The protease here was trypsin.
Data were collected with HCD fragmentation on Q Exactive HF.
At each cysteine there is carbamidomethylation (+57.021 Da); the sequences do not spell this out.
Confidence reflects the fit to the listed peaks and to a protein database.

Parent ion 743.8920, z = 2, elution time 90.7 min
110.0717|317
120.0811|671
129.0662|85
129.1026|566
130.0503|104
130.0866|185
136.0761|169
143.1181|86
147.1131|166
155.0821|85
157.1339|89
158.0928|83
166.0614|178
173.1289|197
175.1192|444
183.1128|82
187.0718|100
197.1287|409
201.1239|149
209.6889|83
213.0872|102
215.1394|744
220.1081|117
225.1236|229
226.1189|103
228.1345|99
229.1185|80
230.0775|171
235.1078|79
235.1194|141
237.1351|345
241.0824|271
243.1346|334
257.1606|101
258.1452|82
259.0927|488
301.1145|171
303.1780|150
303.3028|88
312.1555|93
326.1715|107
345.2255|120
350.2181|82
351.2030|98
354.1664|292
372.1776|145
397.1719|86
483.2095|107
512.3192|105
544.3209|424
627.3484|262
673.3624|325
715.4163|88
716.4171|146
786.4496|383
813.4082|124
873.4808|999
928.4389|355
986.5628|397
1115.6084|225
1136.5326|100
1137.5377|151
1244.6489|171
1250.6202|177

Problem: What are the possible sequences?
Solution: ELEELSLEAQGIR
Confidence: near certain, 99%

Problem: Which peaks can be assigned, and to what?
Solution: 158.0928 -> y1-17; 175.1192 -> y1; 215.1394 -> a2; 225.1236 -> b2-18; 243.1346 -> b2; 345.2255 -> y3; 354.1664 -> b3-18; 372.1776 -> b3; 483.2095 -> b4-18; 544.3209 -> y5; 673.3624 -> y6; 786.4496 -> y7; 873.4808 -> y8; 986.5628 -> y9; 1115.6084 -> y10; 1244.6489 -> y11